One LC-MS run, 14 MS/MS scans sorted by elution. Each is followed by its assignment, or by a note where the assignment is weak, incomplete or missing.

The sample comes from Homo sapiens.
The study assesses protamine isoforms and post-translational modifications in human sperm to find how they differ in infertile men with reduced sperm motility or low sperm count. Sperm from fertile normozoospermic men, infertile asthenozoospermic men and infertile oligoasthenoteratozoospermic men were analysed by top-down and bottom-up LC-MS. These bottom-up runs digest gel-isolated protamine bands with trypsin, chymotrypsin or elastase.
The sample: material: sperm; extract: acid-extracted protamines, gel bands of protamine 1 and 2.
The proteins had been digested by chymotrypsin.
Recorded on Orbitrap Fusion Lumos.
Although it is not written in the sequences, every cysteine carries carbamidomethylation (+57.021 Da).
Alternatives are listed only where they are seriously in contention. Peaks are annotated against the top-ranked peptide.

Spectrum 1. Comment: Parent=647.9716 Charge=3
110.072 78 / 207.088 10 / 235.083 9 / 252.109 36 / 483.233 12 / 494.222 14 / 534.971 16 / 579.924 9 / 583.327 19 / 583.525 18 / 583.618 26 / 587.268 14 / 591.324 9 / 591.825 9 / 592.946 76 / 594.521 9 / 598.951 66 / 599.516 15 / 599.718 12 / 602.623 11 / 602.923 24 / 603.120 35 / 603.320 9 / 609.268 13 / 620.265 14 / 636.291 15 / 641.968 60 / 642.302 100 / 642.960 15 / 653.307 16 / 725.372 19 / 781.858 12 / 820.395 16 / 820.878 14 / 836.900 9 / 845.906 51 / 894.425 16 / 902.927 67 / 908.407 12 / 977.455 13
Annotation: y_8 at 977.455, y_11^2 at 653.307, y_13^2 at 781.858, y_14^2 at 845.906, y_15^2 at 902.927, b_2 at 252.109, b_8^2 at 483.233, b_10^2 at 620.265, b_14^2 at 820.395, y_14-H2O^2 at 836.900, b_2-NH3 at 235.083, p-H2O^3 at 641.968, p-NH3^3 at 642.302, H immonium at 110.072
Proposed sequence: HNKQEGRDHDKSKGHF with a sodium ion in place of a proton (+21.982 Da) (unlocalised)
Match confidence: 40%
Competing matches: something else - 60%

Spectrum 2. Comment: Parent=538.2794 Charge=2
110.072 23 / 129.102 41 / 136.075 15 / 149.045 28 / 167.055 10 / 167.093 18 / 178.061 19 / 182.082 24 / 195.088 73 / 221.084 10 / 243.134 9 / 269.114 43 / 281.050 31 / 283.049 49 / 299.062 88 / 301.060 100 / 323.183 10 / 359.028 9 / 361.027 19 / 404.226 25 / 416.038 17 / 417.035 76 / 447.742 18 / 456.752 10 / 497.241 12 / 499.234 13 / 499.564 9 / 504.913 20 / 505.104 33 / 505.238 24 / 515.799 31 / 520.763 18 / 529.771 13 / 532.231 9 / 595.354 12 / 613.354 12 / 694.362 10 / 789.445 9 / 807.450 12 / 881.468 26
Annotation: y_1 at 182.082, y_2 at 269.114, y_7 at 881.468, b_2 at 195.088, b_3 at 323.183, b_6 at 694.362, b_7 at 807.450, b_7^2 at 404.226, b_8^2 at 447.742, b_7-H2O at 789.445, a_2 at 167.093, p-NH3^2 at 529.771, H immonium at 110.072, Y immonium at 136.075
Proposed sequence: GHKENKISY
Match confidence: 99%

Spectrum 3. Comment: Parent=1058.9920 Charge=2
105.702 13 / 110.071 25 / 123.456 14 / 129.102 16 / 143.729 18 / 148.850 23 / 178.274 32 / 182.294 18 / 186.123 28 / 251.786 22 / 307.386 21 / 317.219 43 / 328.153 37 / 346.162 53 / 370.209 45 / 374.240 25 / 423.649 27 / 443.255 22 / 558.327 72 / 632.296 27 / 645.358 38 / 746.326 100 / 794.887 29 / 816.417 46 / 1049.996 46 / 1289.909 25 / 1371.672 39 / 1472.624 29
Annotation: y_3 at 317.219, y_4 at 374.240, y_6 at 558.327, y_7 at 645.358, y_9 at 816.417, y_14 at 1371.672, b_3 at 346.162, b_6 at 632.296, b_7 at 746.326, b_14 at 1472.624, y_5-H2O at 443.255, b_3-H2O at 328.153, p-H2O^2 at 1049.996, internal GK at 186.123, internal PSGK at 370.209, H immonium at 110.071
Proposed sequence: AHHGTQNPSQDQGNSPSGKGL
Match confidence: 90%

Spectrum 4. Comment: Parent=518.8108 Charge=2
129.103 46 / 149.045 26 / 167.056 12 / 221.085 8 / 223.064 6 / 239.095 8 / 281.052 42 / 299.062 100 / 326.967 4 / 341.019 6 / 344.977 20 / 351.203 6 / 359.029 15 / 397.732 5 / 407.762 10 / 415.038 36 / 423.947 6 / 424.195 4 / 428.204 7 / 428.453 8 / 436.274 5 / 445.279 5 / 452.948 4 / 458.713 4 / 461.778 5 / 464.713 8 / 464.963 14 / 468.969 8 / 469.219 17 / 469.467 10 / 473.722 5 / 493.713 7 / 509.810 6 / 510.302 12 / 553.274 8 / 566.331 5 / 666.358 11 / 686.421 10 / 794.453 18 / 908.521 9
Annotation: y_3 at 351.203, y_5 at 566.331, y_9 at 908.521, b_7 at 686.421, b_8^2 at 407.762, b_9^2 at 436.274, p-H2O^2 at 509.810, p-NH3^2 at 510.302
Proposed sequence: KGATISKKGF
Match confidence: 90%

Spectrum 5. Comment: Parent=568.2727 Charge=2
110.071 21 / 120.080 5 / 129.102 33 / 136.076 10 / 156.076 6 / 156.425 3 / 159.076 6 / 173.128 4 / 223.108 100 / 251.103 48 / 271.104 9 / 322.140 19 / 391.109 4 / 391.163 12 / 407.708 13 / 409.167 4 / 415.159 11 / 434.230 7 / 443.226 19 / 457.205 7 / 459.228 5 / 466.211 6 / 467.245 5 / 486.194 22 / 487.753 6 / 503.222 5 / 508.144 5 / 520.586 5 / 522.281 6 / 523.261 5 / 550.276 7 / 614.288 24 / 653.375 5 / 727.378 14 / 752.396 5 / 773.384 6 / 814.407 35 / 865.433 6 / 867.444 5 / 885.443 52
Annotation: y_2 at 271.104, y_4 at 415.159, y_5 at 486.194, y_6 at 614.288, y_7 at 727.378, y_8 at 814.407, y_8^2 at 407.708, y_9 at 885.443, y_9^2 at 443.226, b_2 at 251.103, b_3 at 322.140, b_4-H2O at 391.163, a_2 at 223.108, internal AS at 159.076, H immonium at 110.071, Y immonium at 136.076
Proposed sequence: SYASLKAGSHD
Match confidence: 99%

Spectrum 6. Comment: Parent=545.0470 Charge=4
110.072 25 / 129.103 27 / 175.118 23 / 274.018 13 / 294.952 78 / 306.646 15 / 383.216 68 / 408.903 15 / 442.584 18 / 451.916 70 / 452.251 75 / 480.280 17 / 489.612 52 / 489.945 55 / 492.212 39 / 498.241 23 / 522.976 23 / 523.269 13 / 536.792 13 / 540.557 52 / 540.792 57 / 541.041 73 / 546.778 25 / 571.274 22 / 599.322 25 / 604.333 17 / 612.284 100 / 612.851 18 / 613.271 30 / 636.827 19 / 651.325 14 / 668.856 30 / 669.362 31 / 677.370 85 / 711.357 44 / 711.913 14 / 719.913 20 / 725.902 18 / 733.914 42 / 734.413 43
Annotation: y_1 at 175.118, y_3 at 383.216, y_4 at 498.241, y_5 at 612.284, y_5^2 at 306.646, y_6 at 711.357, b_10^2 at 612.851, b_10^3 at 408.903, b_11^2 at 677.370, b_11^3 at 451.916, b_12^2 at 733.914, b_12^3 at 489.612, b_10-NH3^2 at 604.333, b_11-NH3^2 at 668.856, p-NH3^4 at 540.792, H immonium at 110.072, b_11^3 13C at 452.251, b_12^3 13C at 489.945, p-NH3^4 13C at 541.041, b_11-NH3^2 13C at 669.362, b_12^2 13C at 734.413
Proposed sequence: RRNVKRTSPEELVNDHAR
Match confidence: 90%

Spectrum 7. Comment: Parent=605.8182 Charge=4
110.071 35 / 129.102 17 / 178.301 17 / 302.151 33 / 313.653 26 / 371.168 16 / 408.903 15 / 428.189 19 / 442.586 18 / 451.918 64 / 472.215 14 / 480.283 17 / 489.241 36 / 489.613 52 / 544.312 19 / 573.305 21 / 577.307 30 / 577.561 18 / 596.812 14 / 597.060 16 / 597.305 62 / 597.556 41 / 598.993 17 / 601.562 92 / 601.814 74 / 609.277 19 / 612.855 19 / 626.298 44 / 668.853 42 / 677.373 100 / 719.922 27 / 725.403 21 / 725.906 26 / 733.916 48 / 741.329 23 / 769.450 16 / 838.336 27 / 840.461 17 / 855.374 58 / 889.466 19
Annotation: y_4 at 489.241, y_5 at 626.298, y_5^2 at 313.653, y_6 at 741.329, y_6^2 at 371.168, y_7 at 855.374, y_7^2 at 428.189, b_10^2 at 612.855, b_10^3 at 408.903, b_11^2 at 677.373, b_11^3 at 451.918, b_12^2 at 733.916, b_12^3 at 489.613, b_15^3 at 598.993, y_4-NH3 at 472.215, y_5-NH3 at 609.277, b_11-NH3^2 at 668.853, b_12-NH3^2 at 725.403, b_15-NH3^2 at 889.466, p-NH3^4 at 601.562, H immonium at 110.071, p-NH3^4 13C at 601.814, b_12-NH3^2 13C at 725.906
Proposed sequence: RRNVKRTSPEELVNDHAREN
Match confidence: 90%

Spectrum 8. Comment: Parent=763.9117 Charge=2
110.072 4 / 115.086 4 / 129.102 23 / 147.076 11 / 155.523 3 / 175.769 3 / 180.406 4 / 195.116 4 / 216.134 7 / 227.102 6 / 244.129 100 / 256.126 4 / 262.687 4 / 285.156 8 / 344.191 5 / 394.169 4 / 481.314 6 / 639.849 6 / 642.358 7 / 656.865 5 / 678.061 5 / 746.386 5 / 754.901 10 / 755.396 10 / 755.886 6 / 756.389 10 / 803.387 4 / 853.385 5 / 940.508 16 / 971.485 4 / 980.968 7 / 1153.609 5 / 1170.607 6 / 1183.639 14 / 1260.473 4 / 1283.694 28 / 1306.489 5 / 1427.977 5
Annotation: y_1 at 147.076, y_2 at 244.129, y_12 at 1183.639, b_2 at 216.134, b_4 at 344.191, b_9 at 803.387, b_11 at 971.485, b_13 at 1170.607, b_14 at 1283.694, b_14^2 at 642.358, y_2-NH3 at 227.102, b_3-NH3 at 256.126, p-H2O^2 at 754.901, p-NH3^2 at 755.396, internal PAKAL at 481.314
Proposed sequence: SKGAPSTSSPAKALPQ
Match confidence: 90%

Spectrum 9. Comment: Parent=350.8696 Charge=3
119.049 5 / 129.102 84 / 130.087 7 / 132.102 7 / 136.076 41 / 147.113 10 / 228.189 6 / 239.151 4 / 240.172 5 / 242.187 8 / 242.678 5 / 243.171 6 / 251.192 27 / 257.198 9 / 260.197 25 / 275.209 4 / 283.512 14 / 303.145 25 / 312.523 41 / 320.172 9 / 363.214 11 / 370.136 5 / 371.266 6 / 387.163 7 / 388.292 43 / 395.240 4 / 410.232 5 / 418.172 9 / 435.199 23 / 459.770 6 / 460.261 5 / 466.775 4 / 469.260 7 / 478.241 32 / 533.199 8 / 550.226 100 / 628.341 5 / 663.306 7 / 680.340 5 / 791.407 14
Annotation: y_1 at 132.102, y_2 at 260.197, y_3 at 388.292, y_4^2 at 251.192, b_2 at 320.172, b_3 at 435.199, b_4 at 550.226, b_5 at 663.306, b_6 at 791.407, y_2-H2O at 242.187, y_2-NH3 at 243.171, y_3-NH3 at 371.266, y_4-NH3^2 at 242.678, b_2-NH3 at 303.145, b_3-NH3 at 418.172, b_4-NH3 at 533.199, internal KK at 257.198, internal RDD at 387.163, Y immonium at 136.076
Proposed sequence: YRDDLKKL
Match confidence: 99%

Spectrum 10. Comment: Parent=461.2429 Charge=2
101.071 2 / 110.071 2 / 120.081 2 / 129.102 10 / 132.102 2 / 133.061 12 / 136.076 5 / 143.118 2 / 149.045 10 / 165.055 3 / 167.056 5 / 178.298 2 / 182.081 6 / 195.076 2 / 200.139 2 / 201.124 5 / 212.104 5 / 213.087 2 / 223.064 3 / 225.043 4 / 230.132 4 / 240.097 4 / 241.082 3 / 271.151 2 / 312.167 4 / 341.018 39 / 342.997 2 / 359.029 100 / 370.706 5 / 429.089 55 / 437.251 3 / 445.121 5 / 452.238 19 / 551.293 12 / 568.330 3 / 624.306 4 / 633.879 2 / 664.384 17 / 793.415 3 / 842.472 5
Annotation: y_1 at 182.081, y_3 at 437.251, y_4 at 551.293, y_5 at 664.384, y_6 at 793.415, b_6^2 at 370.706, b_2-H2O at 240.097, b_2-NH3 at 241.082, b_5-NH3 at 624.306, b_5-H2O^2 at 312.167, a_1 at 101.071, p-H2O^2 at 452.238, Y immonium at 136.076
Proposed sequence: QEINRVY
Match confidence: 99%

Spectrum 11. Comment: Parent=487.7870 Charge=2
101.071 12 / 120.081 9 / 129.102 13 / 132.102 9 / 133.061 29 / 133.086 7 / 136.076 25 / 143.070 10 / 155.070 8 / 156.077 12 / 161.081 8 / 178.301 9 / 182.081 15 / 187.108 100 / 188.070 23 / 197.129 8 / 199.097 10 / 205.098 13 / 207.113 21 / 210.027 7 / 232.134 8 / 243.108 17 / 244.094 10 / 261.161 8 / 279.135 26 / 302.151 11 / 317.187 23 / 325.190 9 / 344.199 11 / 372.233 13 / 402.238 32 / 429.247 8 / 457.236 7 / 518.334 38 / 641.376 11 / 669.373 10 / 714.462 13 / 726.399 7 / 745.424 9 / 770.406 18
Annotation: y_1 at 133.061, y_4 at 457.236, b_4 at 518.334, b_6 at 714.462, y_2-H2O at 243.108, y_2-NH3 at 244.094, Q immonium at 101.071, Y immonium at 136.076
Proposed sequence: KLYLPVQN
Match confidence: 65%
Competing matches: something else - 35%

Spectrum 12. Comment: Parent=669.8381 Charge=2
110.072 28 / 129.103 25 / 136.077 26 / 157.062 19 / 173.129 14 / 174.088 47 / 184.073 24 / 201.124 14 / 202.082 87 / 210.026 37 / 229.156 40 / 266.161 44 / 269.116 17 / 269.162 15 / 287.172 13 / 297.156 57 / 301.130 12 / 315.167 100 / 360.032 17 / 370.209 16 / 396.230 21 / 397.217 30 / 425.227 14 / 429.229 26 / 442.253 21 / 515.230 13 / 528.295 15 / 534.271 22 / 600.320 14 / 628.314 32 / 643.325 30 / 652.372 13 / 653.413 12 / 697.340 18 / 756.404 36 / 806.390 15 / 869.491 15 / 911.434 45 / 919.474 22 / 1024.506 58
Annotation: y_2 at 269.116, y_3 at 397.217, y_4 at 534.271, y_5 at 697.340, y_7 at 911.434, y_8 at 1024.506, b_2 at 202.082, b_3 at 315.167, b_2-H2O at 184.073, b_3-H2O at 297.156, a_2 at 174.088, a_3 at 287.172, internal SI-CO at 173.129, internal SI at 201.124, internal HK at 266.161, internal YH at 301.130, internal YHK at 429.229, internal DVYH at 515.230, internal VYHK at 528.295, H immonium at 110.072, Y immonium at 136.077
Proposed sequence: NSIIDVYHKYS
Match confidence: 99%

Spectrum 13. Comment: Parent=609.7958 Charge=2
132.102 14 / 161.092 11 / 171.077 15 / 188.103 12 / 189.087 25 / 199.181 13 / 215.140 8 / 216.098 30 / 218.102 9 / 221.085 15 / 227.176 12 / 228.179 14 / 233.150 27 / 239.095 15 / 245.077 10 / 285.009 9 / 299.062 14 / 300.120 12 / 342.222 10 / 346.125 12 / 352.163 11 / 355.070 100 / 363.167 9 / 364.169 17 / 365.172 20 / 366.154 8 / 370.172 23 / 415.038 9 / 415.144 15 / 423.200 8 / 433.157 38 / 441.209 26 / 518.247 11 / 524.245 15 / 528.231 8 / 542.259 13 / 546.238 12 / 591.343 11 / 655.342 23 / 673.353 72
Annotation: y_1 at 132.102, y_2 at 233.150, y_7 at 673.353, b_2 at 189.087, b_4 at 433.157, b_5 at 546.238, y_2-H2O at 215.140, y_7-H2O at 655.342, b_2-H2O at 171.077, b_3-H2O at 300.120, b_4-H2O at 415.144, b_5-H2O at 528.231, a_2 at 161.092, a_5 at 518.247, internal TED at 346.125, internal PGSQ at 370.172, internal PGSQA at 441.209, internal PGSQAT at 542.259
Proposed sequence: STEDLPGSQATL
Match confidence: 90%

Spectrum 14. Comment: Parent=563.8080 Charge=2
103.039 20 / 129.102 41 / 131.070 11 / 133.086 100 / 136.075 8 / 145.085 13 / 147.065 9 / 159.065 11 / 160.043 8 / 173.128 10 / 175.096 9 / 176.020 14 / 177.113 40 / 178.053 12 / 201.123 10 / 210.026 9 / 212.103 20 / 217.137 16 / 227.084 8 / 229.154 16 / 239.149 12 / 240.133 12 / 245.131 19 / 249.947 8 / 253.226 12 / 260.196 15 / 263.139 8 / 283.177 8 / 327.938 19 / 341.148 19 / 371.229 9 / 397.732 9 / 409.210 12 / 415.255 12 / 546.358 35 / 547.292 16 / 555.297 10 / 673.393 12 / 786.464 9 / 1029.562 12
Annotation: y_2 at 260.196, y_6 at 673.393, y_7 at 786.464, y_9 at 1029.562, b_2 at 212.103, b_3 at 341.148, y_3-NH3 at 371.229, p-NH3^2 at 555.297
Proposed sequence: PNEIDGLQKL
Match confidence: 99%